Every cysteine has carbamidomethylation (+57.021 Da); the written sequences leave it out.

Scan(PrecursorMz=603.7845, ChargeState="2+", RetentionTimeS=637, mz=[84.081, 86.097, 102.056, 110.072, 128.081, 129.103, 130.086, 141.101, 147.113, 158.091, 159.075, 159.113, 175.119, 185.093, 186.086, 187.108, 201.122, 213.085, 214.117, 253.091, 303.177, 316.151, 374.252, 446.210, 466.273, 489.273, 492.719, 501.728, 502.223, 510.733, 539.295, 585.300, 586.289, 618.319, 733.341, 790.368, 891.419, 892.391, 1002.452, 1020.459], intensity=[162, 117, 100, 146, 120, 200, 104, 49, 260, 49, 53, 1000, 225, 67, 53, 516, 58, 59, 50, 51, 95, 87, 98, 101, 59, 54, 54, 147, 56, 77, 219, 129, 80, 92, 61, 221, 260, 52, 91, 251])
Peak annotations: 159.113 [a(2)]; 187.108 [b(2)]; 891.419 [y(8)]; 147.113 [y(1)]; 1020.459 [y(9)]; 790.368 [y(7)]; 129.103 [y(1)-H2O]; 84.081 [imm. K-NH3]; 501.728 [y(9)-H2O++]; 130.086 [y(1)-NH3]; 446.210 [y(8)++]; 102.056 [imm. E]; 374.252 [y(3)]; 618.319 [y(5)]; 1002.452 [y(9)-H2O]; 316.151 [b(3)]; 510.733 [y(9)++]; 733.341 [y(6)]; 201.122 [y(2)-NH3]; 502.223 [y(9)-NH3++]; 489.273 [y(4)]; 159.075 [int(TG)]
Candidates, best first:
1. SVETGDEDRAK, confident, 99%
Molecular formula: C47H79N15O22; Error: +1.7 ppm; Bonds covered: 8 of 10; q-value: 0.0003; Taxon: Caenorhabditis elegans; Observed mass: 1205.554 Da

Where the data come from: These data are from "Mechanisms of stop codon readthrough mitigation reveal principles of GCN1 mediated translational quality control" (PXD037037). The study covers Caenorhabditis elegans and Homo sapiens. The protease used was trypsin. Recorded with HCD fragmentation (instrument: Q Exactive HF).